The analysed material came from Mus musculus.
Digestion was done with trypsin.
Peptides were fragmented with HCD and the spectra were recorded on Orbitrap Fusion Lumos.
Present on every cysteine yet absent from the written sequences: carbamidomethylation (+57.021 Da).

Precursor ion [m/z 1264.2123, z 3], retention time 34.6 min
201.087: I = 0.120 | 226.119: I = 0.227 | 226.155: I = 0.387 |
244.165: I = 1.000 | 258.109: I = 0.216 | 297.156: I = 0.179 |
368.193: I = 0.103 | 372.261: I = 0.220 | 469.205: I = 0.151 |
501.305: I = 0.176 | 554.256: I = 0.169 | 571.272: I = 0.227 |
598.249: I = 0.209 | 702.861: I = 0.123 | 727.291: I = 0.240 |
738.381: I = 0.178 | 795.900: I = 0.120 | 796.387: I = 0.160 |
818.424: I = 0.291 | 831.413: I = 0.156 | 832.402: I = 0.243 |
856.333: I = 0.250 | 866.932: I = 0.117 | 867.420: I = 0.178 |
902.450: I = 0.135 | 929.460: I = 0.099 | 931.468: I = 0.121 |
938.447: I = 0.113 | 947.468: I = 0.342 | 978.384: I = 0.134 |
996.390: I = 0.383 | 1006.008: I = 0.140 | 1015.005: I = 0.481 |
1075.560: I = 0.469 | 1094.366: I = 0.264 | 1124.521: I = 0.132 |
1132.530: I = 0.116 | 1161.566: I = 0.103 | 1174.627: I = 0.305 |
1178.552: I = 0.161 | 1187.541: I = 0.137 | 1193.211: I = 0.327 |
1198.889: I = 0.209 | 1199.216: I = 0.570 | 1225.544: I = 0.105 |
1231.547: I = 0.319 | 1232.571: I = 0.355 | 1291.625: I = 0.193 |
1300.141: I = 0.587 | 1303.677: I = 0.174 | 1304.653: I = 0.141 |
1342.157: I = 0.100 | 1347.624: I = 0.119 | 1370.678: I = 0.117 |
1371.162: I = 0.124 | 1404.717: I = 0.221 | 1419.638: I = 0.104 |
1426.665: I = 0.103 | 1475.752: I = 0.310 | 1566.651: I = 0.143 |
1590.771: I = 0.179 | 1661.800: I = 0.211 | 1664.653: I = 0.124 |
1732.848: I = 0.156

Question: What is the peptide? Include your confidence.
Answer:
- AEGAGT(+79.97)EEEGT(+79.97)PKESEPQAAADATEVKESTEEKPK	95%

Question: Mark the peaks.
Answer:
201.087: b2
226.119: internal PQ
226.155: y2-18
244.165: y2
258.109: b3
297.156: internal PQA
368.193: internal PQAA
372.261: y3
469.205: b6-98
501.305: y4
554.256: internal PQAAAD
571.272: internal PKESE
598.249: b7-98
702.861: y12^2+
727.291: b8-98
738.381: y13^2+
795.900: y14^2+
818.424: y7
831.413: y15^2+
856.333: b9-98
866.932: y16^2+
902.450: y17^2+
929.460: y8-18
947.468: y8
1006.008: y19-18^2+
1015.005: y19^2+
1075.560: y9
1094.366: b11-98
1174.627: y10
1178.552: y22-18^2+
1231.547: parent-98^3+
1291.625: y24-17^2+
1300.141: y24^2+
1303.677: y11
1404.717: y12
1475.752: y13
1590.771: y14
1661.800: y15
1732.848: y16

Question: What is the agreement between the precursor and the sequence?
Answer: The calculated value is m/z 1264.2083, and the resulting error is +3.2 ppm.